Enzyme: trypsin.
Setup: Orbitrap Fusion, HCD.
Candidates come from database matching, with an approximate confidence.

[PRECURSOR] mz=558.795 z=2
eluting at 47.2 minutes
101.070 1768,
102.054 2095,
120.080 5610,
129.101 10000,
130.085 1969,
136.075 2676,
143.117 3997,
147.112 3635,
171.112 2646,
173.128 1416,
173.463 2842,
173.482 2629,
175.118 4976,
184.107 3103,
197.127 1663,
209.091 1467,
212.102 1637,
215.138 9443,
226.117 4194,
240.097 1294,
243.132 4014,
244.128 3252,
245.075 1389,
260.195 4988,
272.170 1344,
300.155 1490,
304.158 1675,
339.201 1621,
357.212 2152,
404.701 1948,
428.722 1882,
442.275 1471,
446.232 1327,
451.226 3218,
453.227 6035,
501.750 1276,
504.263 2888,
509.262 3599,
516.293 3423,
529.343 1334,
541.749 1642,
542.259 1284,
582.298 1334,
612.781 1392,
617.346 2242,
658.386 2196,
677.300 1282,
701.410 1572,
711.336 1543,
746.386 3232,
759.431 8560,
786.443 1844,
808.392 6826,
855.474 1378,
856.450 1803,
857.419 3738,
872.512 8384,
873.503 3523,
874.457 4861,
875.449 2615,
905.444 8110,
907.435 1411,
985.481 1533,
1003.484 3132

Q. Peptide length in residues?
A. It contains 9 residues.

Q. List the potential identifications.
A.
- LEQEIDELK	almost certain

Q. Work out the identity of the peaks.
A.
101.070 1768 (Q immonium),
102.054 2095 (E immonium),
120.080 5610 (n/a),
129.101 10000 (y1-H2O),
130.085 1969 (y1-NH3),
136.075 2676 (n/a),
143.117 3997 (n/a),
147.112 3635 (y1),
171.112 2646 (n/a),
173.128 1416 (n/a),
173.463 2842 (n/a),
173.482 2629 (n/a),
175.118 4976 (n/a),
184.107 3103 (n/a),
197.127 1663 (n/a),
209.091 1467 (n/a),
212.102 1637 (n/a),
215.138 9443 (a2),
226.117 4194 (n/a),
240.097 1294 (n/a),
243.132 4014 (b2),
244.128 3252 (n/a),
245.075 1389 (n/a),
260.195 4988 (y2),
272.170 1344 (n/a),
300.155 1490 (n/a),
304.158 1675 (n/a),
339.201 1621 (n/a),
357.212 2152 (n/a),
404.701 1948 (n/a),
428.722 1882 (y7-H2O++),
442.275 1471 (n/a),
446.232 1327 (n/a),
451.226 3218 (n/a),
453.227 6035 (n/a),
501.750 1276 (n/a),
504.263 2888 (y4),
509.262 3599 (n/a),
516.293 3423 (n/a),
529.343 1334 (n/a),
541.749 1642 (n/a),
542.259 1284 (n/a),
582.298 1334 (n/a),
612.781 1392 (n/a),
617.346 2242 (y5),
658.386 2196 (n/a),
677.300 1282 (n/a),
701.410 1572 (n/a),
711.336 1543 (n/a),
746.386 3232 (y6),
759.431 8560 (n/a),
786.443 1844 (n/a),
808.392 6826 (n/a),
855.474 1378 (n/a),
856.450 1803 (n/a),
857.419 3738 (y7-NH3),
872.512 8384 (n/a),
873.503 3523 (n/a),
874.457 4861 (n/a),
875.449 2615 (n/a),
905.444 8110 (n/a),
907.435 1411 (n/a),
985.481 1533 (y8-H2O),
1003.484 3132 (y8)

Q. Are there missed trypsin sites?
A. No site was missed.